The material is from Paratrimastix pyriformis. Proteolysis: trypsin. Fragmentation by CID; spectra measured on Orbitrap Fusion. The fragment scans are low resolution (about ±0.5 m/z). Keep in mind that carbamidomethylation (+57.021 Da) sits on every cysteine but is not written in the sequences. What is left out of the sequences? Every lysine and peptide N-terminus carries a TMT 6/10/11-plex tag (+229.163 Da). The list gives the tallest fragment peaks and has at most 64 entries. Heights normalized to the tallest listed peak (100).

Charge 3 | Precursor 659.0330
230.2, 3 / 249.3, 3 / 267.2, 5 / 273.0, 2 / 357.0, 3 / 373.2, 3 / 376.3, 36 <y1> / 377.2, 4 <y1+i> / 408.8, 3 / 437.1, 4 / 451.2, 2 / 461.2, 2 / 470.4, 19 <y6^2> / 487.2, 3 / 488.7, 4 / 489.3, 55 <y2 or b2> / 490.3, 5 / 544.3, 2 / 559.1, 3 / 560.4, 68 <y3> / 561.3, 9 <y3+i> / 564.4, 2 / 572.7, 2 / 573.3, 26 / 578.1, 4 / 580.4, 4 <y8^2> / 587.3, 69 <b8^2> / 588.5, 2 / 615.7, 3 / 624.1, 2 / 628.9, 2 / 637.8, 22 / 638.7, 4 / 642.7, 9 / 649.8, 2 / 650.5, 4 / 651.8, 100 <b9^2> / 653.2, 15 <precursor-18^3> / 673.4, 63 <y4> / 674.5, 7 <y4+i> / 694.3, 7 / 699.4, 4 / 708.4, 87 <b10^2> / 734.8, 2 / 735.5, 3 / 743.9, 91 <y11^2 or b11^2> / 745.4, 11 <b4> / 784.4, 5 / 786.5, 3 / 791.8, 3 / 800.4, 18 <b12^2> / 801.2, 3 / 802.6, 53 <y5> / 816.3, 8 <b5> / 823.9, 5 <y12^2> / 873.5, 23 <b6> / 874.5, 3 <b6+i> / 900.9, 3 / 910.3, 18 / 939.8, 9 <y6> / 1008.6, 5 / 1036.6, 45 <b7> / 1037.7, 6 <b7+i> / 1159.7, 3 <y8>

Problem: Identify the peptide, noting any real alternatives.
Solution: VCQQAGYHELALK (confidence 99%)

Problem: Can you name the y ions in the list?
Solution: y1, y3, y4, y5, y6, y8 and y12.

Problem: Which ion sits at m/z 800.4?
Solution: m/z 800.4 represents b12^2, namely the first 12 residues (VCQQAGYHELAL), charge 2+.

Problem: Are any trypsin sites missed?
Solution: There are none.

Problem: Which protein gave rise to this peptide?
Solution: Vacuolar protein sorting-associated protein 11 homolog (PAPYR_4711, A0ABQ8UJK0), residues 580 to 592.